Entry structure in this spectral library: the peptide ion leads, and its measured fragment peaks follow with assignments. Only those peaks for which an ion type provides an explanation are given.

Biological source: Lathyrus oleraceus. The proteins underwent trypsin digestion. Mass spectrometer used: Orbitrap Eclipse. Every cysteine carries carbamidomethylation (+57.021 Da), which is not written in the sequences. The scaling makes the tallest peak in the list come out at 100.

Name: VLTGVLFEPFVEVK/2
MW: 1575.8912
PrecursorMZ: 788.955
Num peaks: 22
120.0806 11 immonium F
129.1024 14 y_1-H2O
147.1123 11 y_1
185.1651 58 a_2
213.1602 33 b_2
246.1809 16 y_2
258.1460 30 int(TGV)
353.2189 26 b_4-H2O
357.2131 17 y_3-H2O
371.2311 28 b_4
442.3047 16 a_5
452.2917 15 b_5-H2O
470.2963 20 b_5
473.2418 21 int(EPFV)
718.4138 99 y_6
829.4484 23 y_7-H2O
847.4569 37 y_7
994.5273 100 y_8
1107.6102 85 y_9
1206.6586 16 y_10
1263.6927 33 y_11
1364.7510 25 y_12
Confidence: 0.99

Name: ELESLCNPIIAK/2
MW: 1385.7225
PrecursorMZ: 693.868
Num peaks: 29
102.0548 12 a_1
129.1019 14 y_1-H2O
130.0859 7 y_1-NH3
147.1129 16 y_1
199.0716 13 int(ES-H2O)
211.1437 5 int(PI)
215.1392 85 a_2
217.0820 8 int(ES)
218.1502 36 y_2
225.1237 26 b_2-H2O
243.1344 27 b_2
275.0816 11 int(CN)
324.2287 7 int(PII)
325.1874 8 int(NPI)
331.2352 25 y_3
354.1669 15 b_3-H2O
372.1774 7 b_3
438.2746 5 int(NPII)
441.1993 21 b_4-H2O
485.2199 12 int(LCNP)
541.3725 50 y_5
554.2825 7 b_5-H2O
655.4155 33 y_6
798.4178 8 y_7-NH3
815.4451 100 y_7
928.5297 36 y_8
1015.5607 71 y_9
1126.5906 5 y_10-H2O
1144.6035 41 y_10
Confidence: 0.99

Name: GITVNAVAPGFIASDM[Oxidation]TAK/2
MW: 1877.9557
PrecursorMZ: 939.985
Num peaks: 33
143.1177 7 a_2
254.1501 18 b_3-H2O
272.1610 14 b_3
285.1562 11 int(VNA)
315.1669 5 int(TVN)
353.2186 10 b_4-H2O
356.1930 5 int(NAVA)
386.2042 7 int(TVNA)
466.2348 7 y_4
467.2619 6 b_5-H2O
468.2462 9 b_5-NH3
538.2999 8 b_6-H2O
539.2853 9 b_6-NH3
556.3101 9 b_6
604.2976 5 y_6-CH4SO
638.3539 6 b_7-NH3
668.2948 10 y_6
675.3313 5 y_7-CH4SO
739.3304 14 y_7
852.4144 9 y_8
992.5101 5 y_10-CH4SO
1056.5065 8 y_10
1089.5604 64 y_11-CH4SO
1135.5522 7 y_11-H2O
1153.5588 100 y_11
1160.5990 33 y_12-CH4SO
1224.5951 58 y_12
1259.6664 12 y_13-CH4SO
1323.6661 21 y_13
1330.7013 5 y_14-CH4SO
1394.6959 9 y_14
1444.7424 6 y_15-CH4SO
1508.7439 11 y_15
Confidence: 0.99

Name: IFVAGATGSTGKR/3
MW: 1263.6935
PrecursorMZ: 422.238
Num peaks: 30
101.0708 8 int(AG-CO)
120.0807 100 immonium F
129.0655 10 int(AG)
143.1179 25 int(VA-CO)
171.1128 13 int(VA)
175.1190 31 y_1
200.1031 7 int(AGA)
219.1494 45 int(FV-CO)
228.1345 19 int(VAG)
233.1650 94 a_2
247.1438 12 int(FV)
261.1599 34 b_2
303.1723 10 y_6²⁺
344.6909 9 y_7-H2O²⁺
353.6962 34 y_7²⁺
380.2096 9 y_8-H2O²⁺
389.2150 14 y_8²⁺
408.7205 18 y_9-H2O²⁺
417.7252 24 y_9²⁺
444.2392 15 y_10-H2O²⁺
453.2444 39 y_10²⁺
461.2839 15 y_4
502.7782 8 y_11²⁺
548.3152 22 y_5
605.3368 87 y_6
706.3839 83 y_7
777.4209 19 y_8
816.4330 7 y_9-H2O
834.4415 90 y_9
905.4785 80 b_10
Confidence: 0.99

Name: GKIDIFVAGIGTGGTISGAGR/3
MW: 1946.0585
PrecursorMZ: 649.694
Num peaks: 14
120.0802 100 immonium F
141.1017 30 b_3-H2O²⁺
169.0965 26 b_2-NH3
186.1232 23 b_2
360.1992 31 y_4
447.2315 93 y_5
560.3155 43 y_6
718.3859 50 y_8
773.4543 22 b_7
775.4059 80 y_9
876.4470 24 y_10
901.5145 60 b_9
915.4653 48 y_11-H2O
933.4752 86 y_11
Confidence: 0.99